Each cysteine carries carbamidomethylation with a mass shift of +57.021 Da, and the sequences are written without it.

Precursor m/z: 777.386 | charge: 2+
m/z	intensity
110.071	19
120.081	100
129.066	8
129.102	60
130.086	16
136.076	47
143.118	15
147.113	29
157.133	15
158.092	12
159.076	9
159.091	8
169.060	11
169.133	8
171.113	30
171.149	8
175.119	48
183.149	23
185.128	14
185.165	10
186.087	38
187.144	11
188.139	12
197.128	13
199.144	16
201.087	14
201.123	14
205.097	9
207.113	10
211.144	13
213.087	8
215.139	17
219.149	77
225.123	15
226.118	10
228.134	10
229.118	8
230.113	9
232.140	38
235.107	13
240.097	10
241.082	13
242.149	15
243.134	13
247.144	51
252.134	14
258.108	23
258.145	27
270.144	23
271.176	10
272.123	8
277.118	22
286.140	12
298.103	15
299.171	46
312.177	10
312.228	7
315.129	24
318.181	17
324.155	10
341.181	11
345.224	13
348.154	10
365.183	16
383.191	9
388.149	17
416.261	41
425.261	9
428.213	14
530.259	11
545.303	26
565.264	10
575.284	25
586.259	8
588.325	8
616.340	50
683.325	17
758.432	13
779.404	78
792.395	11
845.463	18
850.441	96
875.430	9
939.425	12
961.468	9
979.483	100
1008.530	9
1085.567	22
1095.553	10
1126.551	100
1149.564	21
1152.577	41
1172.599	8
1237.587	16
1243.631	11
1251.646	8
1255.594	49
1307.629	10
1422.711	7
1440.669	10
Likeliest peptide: LGQEFEAYAQ(+0.98)AIGR (near certain, 99%)
PTMs: deamidation on Q10; Formula: C69H104N18O23; Bond coverage: 13 of 13; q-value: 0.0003; Protein's organism: Tepidanaerobacter acetatoxydans; Observed mass: 1552.757 Da
Labelled peaks:
175.119,y1
232.140,y2
345.224,y3
416.261,y4
545.303,y5
616.340,y6
779.404,y7
850.441,y8
979.483,y9
1126.551,y10
1255.594,y11
1440.669,y13
171.113,b2
299.171,b3
428.213,b4
575.284,b5
158.092,y1-NH3
961.468,y9-H2O
1237.587,y11-H2O
683.325,y12-H2O^2
143.118,a2
271.176,a3
157.133,int. AI-CO
185.128,int. AI
186.087,int. GQ
201.087,int. EA
207.113,int. AY-CO
230.113,int. QE-CO
235.107,int. AY
240.097,int. QE-H2O
242.149,int. AIG
258.108,int. QE
272.123,int. AQ(+0.98)A
277.118,int. EF
315.129,int. GQE
348.154,int. FEA
120.081,imm F
136.076,imm Y

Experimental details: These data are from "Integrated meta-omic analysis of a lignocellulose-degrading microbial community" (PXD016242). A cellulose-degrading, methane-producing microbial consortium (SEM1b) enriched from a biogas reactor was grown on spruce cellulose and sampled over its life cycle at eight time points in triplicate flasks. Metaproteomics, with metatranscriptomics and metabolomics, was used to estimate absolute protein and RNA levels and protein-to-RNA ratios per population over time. Sample conditions: organism: SEM1b microbial consortium (Ruminiclostridium thermocellum, Coprothermobacter proteolyticus, Methanothermobacter thermautotrophicus and others); material: cells from culture; medium: spruce cellulose medium; time: 18 h. Enzymatic digestion was performed using trypsin. How were the spectra acquired? On Q Exactive, using HCD.